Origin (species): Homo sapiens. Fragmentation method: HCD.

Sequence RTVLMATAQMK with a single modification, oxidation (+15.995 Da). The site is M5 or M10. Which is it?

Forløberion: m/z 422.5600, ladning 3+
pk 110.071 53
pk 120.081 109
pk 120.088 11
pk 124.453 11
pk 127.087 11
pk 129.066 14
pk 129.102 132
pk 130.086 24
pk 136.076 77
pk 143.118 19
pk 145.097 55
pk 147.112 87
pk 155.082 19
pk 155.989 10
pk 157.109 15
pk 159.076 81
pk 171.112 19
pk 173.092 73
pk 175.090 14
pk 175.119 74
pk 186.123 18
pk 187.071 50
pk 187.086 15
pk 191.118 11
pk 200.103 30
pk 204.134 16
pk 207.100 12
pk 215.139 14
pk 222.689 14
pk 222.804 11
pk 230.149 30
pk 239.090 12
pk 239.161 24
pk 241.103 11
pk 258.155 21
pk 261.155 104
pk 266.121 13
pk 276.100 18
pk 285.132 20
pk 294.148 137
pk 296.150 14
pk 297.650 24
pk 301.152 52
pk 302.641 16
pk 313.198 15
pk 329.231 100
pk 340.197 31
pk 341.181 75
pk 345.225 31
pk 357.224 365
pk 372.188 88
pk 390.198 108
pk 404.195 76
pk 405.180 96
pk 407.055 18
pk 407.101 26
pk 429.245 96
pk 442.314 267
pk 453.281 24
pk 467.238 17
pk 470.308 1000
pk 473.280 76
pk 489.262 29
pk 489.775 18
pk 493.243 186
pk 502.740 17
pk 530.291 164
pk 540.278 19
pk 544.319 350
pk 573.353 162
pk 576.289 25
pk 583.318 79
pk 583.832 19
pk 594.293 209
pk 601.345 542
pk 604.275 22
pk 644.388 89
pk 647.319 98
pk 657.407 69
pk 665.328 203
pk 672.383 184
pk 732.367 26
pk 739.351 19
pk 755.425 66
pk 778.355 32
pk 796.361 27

Supporting ion data: y5 at 594.293, b5 at 601.345 and y6 at 665.328. Fit: M10, not M5. So it is M10: RTVLMATAQM[Oxidation]K.

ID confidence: very strong, 99%
Peak annotations: y1 (147.112), y2 (294.148), y4 (493.243), y5 (594.293), y5²⁺ (297.650), y6 (665.328), y7 (796.361), b2 (258.155), b3 (357.224), b4 (470.308), b5 (601.345), b6 (672.383), y1-H2O (129.102), y1-NH3 (130.086), y2-CH4SO (230.149), y3-H2O (404.195), y3-NH3 (405.180), y4-CH4SO (429.245), y5-CH4SO (530.291), y5-H2O (576.289), y6-H2O (647.319), y7-CH4SO (732.367), y7-H2O (778.355), b3-NH3 (340.197), b4-NH3 (453.281), b7-H2O (755.425), a3 (329.231), a4 (442.314), a5 (573.353), a6 (644.388), internal AT-CO (145.097), internal AT-H2O (155.082), internal AT (173.092), internal AQ (200.103), internal QM[Oxidation] (276.100), internal TAQ (301.152), internal ATAQ (372.188)